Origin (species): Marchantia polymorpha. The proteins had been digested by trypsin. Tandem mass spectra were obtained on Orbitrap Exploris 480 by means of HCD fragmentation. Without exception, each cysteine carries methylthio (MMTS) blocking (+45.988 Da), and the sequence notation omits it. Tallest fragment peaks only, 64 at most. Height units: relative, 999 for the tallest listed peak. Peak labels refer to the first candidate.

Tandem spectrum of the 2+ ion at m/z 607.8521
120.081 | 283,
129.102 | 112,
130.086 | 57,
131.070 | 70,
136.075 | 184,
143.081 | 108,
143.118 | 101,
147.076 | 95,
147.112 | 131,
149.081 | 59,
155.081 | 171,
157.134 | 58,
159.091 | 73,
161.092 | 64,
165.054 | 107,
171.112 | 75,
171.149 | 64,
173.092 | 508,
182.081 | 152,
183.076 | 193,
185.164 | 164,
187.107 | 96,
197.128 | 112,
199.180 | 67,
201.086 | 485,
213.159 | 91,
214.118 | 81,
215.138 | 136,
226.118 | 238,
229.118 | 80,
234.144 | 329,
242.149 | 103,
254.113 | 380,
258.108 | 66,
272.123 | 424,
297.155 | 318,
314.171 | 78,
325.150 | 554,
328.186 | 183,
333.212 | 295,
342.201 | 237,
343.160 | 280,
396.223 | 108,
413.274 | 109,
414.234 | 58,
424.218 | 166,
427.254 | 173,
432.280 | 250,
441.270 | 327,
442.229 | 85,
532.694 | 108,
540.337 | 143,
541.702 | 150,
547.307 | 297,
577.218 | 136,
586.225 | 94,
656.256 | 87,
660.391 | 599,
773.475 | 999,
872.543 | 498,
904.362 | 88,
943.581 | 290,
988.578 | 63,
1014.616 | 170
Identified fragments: 147.112 [y1] | 234.144 [y2] | 333.212 [y3] | 432.280 [y4] | 547.307 [y5] | 660.391 [y6] | 773.475 [y7] | 872.543 [y8] | 943.581 [y9] | 1014.616 [y10] | 201.086 [b2] | 272.123 [b3] | 343.160 [b4] | 442.229 [b5] | 129.102 [y1-H2O] | 130.086 [y1-NH3] | 183.076 [b2-H2O] | 254.113 [b3-H2O] | 325.150 [b4-H2O] | 424.218 [b5-H2O] | 173.092 [a2] | 414.234 [a5] | 143.081 [internal-AA] | 143.118 [internal-AV-CO] | 171.112 [internal-AV] | 185.164 [internal-VI-CO] | 187.107 [internal-VS] | 213.159 [internal-VI] | 214.118 [internal-AAA] | 229.118 [internal-LD] | 242.149 [internal-AAV] | 314.171 [internal-DVV] | 328.186 [internal-LDV] | 342.201 [internal-ILD] | 427.254 [internal-LDVV] | 441.270 [internal-VILD]
Candidates:
1. EAAAVILDVVSK (firm, 99%)
Mods: none
Molecular formula: C54H95N13O18
Calculated monoisotopic mass: 1213.6918 Da
Matched intensity: 73%
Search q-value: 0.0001
Source protein: Nuclear/nucleolar GTPase 2 (AXG93_4343s1040, A0A176VU66)
Location: 492-503
Taxon: Marchantia polymorpha
Neutral mass: 1213.690 Da